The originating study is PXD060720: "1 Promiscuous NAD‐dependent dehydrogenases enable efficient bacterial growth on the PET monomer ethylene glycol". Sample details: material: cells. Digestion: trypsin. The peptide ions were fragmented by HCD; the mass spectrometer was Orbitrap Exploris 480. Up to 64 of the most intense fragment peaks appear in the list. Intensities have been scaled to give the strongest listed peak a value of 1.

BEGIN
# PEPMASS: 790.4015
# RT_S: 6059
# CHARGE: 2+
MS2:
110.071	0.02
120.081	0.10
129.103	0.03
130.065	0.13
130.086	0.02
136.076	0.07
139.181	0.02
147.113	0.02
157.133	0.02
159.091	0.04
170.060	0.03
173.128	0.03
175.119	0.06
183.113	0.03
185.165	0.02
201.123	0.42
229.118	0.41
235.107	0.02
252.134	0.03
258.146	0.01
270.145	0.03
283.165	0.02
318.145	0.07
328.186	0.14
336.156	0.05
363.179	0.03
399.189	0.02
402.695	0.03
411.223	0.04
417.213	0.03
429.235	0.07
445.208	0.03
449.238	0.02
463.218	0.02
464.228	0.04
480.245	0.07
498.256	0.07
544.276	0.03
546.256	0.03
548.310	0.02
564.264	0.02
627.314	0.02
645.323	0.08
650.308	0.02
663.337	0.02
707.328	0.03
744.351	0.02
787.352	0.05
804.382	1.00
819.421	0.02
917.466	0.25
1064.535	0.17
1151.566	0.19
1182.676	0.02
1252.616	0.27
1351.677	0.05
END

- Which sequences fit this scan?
  DIVTSFLPGWTGMR (confidence 99%)

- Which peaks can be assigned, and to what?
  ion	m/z
imm(F)	120.081
imm(W)	159.091
y1	175.119
a2	201.123
b2	229.118
int(SF)	235.107
int(TSF-18)	318.145
b3	328.186
int(TSF)	336.156
y3	363.179
y7^2+	402.695
b4-18	411.223
b4	429.235
int(TSFL)	449.238
y4	464.228
b5-18	498.256
b6-18	645.323
y5	650.308
b6	663.337
y6	707.328
y7-17	787.352
y7	804.382
y8	917.466
y9	1064.535
y10	1151.566
y11	1252.616
y12	1351.677